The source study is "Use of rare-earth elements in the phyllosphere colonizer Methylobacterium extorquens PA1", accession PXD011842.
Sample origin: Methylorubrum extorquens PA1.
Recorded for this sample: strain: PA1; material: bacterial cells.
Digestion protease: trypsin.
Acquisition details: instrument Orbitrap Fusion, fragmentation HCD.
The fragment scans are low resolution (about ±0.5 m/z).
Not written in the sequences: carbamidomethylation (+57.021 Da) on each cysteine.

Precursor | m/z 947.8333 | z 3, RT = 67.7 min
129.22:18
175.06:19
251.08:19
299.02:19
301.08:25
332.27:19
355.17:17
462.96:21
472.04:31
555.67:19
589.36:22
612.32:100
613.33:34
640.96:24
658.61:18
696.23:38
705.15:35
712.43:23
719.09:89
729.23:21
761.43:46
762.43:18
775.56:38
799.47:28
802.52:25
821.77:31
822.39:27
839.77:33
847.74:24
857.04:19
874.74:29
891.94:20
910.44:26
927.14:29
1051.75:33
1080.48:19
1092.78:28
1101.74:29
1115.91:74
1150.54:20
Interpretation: RLGATRPGDADGLGVIPTPEQGVPPAGSGV
Probability correct: 0.90
Modifications: none
Formula: C122H201N37O41
Monoisotopic mass: 2840.4781 Da
Bonds covered: 9 of 29
Protein match: Uncharacterized protein (BK022_13715, A0A1S1P6H4)
Residues: 66-95
Observed mass: 2840.478 Da
Stretches of unproven order: R1-D9, A10-D11, G12-L13, G14-V15, P17-T18, P19-Q21, V23-S28, G29-V30
Peak assignments: {"175.06": "y2+", "462.96": "b9++", "555.67": "b11++", "640.96": "b13++", "719.09": "b15++", "775.56": "b16++", "874.74": "b18++", "1051.75": "b21++", "1080.48": "b22++", "301.08": "y4-H2O+", "1150.54": "b12-NH3+", "129.22": "a1+"}